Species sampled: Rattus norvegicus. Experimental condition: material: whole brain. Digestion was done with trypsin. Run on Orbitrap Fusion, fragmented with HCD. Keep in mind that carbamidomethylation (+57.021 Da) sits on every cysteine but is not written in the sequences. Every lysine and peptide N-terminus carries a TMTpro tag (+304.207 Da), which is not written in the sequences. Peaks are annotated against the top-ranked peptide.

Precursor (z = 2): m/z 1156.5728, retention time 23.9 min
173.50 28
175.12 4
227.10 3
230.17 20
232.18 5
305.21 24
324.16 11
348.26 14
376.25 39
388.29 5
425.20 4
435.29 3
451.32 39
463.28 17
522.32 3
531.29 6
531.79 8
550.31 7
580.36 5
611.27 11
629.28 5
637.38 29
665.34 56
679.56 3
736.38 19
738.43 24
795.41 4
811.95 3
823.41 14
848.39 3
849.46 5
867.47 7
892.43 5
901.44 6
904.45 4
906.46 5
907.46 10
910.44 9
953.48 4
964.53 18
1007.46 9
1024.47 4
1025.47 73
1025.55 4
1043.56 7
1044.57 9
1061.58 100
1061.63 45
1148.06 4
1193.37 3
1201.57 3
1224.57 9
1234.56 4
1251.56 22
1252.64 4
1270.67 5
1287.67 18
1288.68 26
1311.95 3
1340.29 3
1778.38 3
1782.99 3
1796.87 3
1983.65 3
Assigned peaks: 451.32 -> y1; 580.36 -> y2; 637.38 -> y3; 738.43 -> y4; 867.47 -> y5; 964.53 -> y6; 1061.58 -> y7; 1287.67 -> y9; 376.25 -> b1; 463.28 -> b2; 550.31 -> b3; 665.34 -> b4; 736.38 -> b5; 823.41 -> b6; 910.44 -> b7; 1025.47 -> b8; 1251.56 -> b10; 849.46 -> y5-H2O; 1043.56 -> y7-H2O; 892.43 -> b7-H2O; 1007.46 -> b8-H2O; 348.26 -> a1; 435.29 -> a2; 522.32 -> a3; 795.41 -> a6; 1148.06 -> prec-NH3 2+; 227.10 -> PE internal; 324.16 -> PEP internal; 425.20 -> PPET internal; 611.27 -> PPETGE internal; 305.21 -> cleaved tag; 1044.57 -> y7-H2O 13C; 1288.68 -> y9 13C
Best candidate: ASSDASSDPEPPETGEK
Reliability: very high, 99%
Could also be: none found
PTMs: only the fixed ones
Elemental formula: C84[13C]14H156N20[15N]4O39
Calculated monoisotopic mass: 2311.1313 Da
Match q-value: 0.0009
Measured neutral mass: 2311.131 Da
Order not shown by the fragments: P9-E10